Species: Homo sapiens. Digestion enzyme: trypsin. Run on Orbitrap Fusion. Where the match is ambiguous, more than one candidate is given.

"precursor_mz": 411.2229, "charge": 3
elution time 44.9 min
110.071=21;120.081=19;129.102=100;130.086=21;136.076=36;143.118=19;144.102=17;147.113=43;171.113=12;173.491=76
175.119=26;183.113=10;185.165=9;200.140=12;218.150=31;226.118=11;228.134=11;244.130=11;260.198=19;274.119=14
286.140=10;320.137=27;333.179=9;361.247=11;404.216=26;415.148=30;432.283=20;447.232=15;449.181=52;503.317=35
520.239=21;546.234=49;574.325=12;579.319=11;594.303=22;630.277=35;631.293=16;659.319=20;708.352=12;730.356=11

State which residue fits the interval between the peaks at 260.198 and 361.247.
Gap 101.049: threonine (T), residue mass 101.048.

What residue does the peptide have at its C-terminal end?
Lysine (K).

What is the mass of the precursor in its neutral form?
Evaluating 3 × (m/z − 1.00728) gives 1230.647 Da.

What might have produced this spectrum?
KSPDSDVAATLK (very strong, 99%)

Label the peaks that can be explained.
129.102	y(1)-H2O
130.086	y(1)-NH3
147.113	y(1)
260.198	y(2)
361.247	y(3)
432.283	y(4)
503.317	y(5)
630.277	b(6)

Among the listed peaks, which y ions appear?
y1, y2, y3, y4 and y5.

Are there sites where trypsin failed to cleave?
1, after K1.

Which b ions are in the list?
b6.

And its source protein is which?
Eukaryotic translation initiation factor 5B (EIF5B, O60841), residues 766 to 777.